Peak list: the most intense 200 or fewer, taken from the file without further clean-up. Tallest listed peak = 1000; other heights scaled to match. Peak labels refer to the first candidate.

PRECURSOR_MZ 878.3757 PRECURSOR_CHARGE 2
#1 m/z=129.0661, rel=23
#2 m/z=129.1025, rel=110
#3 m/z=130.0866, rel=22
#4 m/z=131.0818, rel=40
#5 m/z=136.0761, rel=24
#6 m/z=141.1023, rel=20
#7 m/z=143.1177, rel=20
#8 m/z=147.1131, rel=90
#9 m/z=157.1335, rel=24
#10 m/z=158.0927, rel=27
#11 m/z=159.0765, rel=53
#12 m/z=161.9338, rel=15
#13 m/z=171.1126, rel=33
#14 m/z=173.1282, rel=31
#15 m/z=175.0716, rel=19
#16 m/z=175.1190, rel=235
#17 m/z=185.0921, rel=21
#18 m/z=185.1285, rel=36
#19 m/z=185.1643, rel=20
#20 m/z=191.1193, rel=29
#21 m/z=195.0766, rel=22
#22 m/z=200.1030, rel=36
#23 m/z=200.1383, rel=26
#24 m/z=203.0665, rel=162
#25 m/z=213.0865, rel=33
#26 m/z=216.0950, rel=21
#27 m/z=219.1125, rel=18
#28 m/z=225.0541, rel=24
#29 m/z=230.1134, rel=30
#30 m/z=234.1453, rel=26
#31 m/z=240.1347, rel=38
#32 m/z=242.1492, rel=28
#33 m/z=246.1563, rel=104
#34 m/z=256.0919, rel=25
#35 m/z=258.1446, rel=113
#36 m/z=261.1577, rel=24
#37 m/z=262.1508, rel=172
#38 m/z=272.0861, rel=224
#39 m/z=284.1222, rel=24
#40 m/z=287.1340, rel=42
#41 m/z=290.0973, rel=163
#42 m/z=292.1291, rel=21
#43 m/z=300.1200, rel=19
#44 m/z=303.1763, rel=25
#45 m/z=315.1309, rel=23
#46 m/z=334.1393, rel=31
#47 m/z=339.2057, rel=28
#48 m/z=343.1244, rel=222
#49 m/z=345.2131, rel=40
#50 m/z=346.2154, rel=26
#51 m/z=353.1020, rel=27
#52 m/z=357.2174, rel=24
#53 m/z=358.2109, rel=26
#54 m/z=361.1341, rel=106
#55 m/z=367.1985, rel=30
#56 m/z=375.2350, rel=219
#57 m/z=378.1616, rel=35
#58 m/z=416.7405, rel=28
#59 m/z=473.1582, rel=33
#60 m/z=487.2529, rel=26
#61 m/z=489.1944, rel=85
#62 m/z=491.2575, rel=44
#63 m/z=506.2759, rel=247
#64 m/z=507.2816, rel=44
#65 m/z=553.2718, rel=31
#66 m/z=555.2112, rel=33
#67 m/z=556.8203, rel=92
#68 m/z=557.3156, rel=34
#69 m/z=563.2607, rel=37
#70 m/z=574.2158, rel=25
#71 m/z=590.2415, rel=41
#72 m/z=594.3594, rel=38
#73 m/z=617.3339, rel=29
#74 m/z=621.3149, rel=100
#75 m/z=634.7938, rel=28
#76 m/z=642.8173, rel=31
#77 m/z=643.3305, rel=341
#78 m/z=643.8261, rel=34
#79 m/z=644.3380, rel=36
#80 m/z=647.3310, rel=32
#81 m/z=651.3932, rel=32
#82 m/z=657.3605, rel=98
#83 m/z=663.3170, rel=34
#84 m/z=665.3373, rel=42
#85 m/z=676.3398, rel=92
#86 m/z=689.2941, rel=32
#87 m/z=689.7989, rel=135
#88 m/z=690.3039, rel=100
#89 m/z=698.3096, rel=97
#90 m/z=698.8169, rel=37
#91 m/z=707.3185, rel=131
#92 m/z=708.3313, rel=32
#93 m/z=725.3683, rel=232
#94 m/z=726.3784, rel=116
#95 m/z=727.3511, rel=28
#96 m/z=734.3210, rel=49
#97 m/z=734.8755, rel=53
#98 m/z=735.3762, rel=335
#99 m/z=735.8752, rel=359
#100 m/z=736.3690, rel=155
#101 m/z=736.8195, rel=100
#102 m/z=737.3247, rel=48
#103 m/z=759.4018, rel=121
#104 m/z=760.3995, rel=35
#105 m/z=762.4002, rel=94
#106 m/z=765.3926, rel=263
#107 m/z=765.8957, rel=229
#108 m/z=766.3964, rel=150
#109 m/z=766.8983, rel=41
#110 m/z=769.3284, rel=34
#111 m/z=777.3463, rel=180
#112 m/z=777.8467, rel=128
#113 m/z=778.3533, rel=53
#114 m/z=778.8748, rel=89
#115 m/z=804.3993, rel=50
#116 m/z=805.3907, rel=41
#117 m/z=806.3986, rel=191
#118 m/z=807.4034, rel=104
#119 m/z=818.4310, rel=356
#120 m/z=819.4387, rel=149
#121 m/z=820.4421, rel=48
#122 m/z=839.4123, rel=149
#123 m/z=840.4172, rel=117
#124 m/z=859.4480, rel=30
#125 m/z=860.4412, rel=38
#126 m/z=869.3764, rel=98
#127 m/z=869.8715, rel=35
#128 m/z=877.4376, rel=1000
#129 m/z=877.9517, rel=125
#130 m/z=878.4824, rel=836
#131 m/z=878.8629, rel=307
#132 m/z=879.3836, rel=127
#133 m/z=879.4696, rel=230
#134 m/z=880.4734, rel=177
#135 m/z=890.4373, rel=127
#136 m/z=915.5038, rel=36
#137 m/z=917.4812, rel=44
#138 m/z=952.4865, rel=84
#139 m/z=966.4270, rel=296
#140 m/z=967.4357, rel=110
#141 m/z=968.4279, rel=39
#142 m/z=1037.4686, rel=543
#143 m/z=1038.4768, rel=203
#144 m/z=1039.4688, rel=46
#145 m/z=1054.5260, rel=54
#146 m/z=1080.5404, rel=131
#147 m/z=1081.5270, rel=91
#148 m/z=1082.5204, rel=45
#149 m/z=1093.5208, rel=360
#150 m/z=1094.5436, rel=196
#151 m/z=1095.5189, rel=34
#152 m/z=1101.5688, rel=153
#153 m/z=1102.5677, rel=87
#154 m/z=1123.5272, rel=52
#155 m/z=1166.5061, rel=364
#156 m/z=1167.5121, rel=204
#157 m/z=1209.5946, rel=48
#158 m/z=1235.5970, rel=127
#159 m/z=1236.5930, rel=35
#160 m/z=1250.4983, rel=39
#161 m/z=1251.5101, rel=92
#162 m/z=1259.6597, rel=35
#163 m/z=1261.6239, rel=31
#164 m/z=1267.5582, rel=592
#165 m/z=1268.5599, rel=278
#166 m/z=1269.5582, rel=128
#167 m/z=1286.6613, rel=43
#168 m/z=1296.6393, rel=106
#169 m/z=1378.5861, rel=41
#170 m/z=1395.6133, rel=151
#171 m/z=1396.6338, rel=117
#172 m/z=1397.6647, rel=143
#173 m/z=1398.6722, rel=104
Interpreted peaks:
  175.12 y1 +R
  262.15 y2 +S
  375.24 y3 +L
  506.28 y4 +M
  643.33 y5 +H
  806.40 y6 +Y
  966.43 y7 +C(cam)
  1037.47 y8 +A
  1166.51 y9 +E
  1267.56 y10 +T
  1395.61 y11 +Q
  698.31 y11++
  777.35 y13++ +SA
  203.07 b2 +SD
  290.10 b3 +S
  361.13 b4 +A
  489.19 b5 +Q
  590.24 b6 +T
  158.09 y1-NH3
  358.21 y3-NH3
  1378.59 y11-NH3
  689.80 y11-NH3++
  272.09 b3-H2O
  343.12 b4-H2O
  175.07 a2
  869.38 precursor-H2O++
  131.08 int. SA-CO
  159.08 int. SA
  200.10 int. AQ
  230.11 int. QT
  287.13 int. SAQ
  136.08 imm Y
  507.28 y4 isotope
  644.34 y5 isotope
  690.30 y11-NH3++ isotope
  698.82 y11++ isotope
  777.85 y13++ isotope
  778.35 y13++ 2nd isotope
  807.40 y6 isotope
  869.87 precursor-H2O++ isotope
  967.44 y7 isotope
  1038.48 y8 isotope
  1167.51 y9 isotope
  1268.56 y10 isotope
  1269.56 y10 2nd isotope
Putative IDs: {"SDSAQTEAC(cam)YHMLSR": 0.99}
Modifications: carbamidomethylation on C9
Molecular formula: C70H110N22O27S2
Monoisotopic mass: 1754.7352 Da
Explained intensity: 37%
Backbone bonds with an ion: 13 of 14
Protein match: Fermitin family homolog 3 (FERMT3, Q86UX7)
Stretches of unproven order: S1-D2

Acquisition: The biological source of the sample is Homo sapiens. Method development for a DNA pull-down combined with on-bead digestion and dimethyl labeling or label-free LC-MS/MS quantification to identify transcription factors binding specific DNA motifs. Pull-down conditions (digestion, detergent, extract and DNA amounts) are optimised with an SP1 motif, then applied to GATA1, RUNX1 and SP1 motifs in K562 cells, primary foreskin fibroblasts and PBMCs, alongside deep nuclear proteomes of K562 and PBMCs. Recorded for this sample: material: peripheral blood mononuclear cell nuclear extract; treatment: none (nuclear proteome); extract: nuclear extract, FASP digest; method: label-free, SAX fractionation; fraction: SAX pH 11. Fragmentation was done with HCD.